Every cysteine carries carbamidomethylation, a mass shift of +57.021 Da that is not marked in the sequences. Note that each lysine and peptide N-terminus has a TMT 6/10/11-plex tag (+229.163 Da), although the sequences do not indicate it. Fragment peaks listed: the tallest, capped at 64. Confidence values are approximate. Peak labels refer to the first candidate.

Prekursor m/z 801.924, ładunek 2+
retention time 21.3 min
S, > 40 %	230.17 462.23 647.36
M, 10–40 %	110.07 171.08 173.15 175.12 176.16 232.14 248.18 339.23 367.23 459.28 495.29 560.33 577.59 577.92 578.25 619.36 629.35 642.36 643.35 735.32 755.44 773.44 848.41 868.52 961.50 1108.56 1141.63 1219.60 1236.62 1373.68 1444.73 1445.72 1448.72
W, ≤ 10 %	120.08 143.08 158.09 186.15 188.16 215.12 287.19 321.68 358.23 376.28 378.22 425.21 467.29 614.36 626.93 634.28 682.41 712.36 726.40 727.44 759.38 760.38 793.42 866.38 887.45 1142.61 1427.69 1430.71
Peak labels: 110.07 = imm. H | 120.08 = imm. F | 158.09 = y1-NH3 | 175.12 = y1 | 215.12 = y2-NH3 | 230.17 = whole tag | 232.14 = y2 | 339.23 = a1 | 367.23 = b1 | 462.23 = y4 | 467.29 = a2 | 495.29 = b2 | 614.36 = a3 | 634.28 = y6 | 642.36 = b3 | 735.32 = y7 | 755.44 = b4 | 793.42 = parent-NH3^2+ | 848.41 = y8 | 868.52 = b5 | 961.50 = y9 | 1108.56 = y10 | 1141.63 = b8 | 1219.60 = y11-NH3 | 1236.62 = y11
Likeliest peptide: HQFLLTGDTQ[+0.9840]GR
ID confidence: 98%
Modifications: deamidation on Q10
Formula: C67[13C]4H112N19[15N]O22
Theoretical neutral mass: 1601.8365 Da
Intensity explained: 51%
Backbone bonds with an ion: 9 of 11
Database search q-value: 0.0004
Protein: Alpha-1B-glycoprotein (A1BG, P04217)
Protein positions: 79-90
Neutral mass: 1601.833 Da

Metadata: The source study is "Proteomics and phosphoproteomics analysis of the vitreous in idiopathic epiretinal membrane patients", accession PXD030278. Organism of origin: Homo sapiens. Sample details: material: vitreous humor. The proteins were cleaved with trypsin. Peptides were fragmented with HCD and the spectra were recorded on Orbitrap Exploris 480.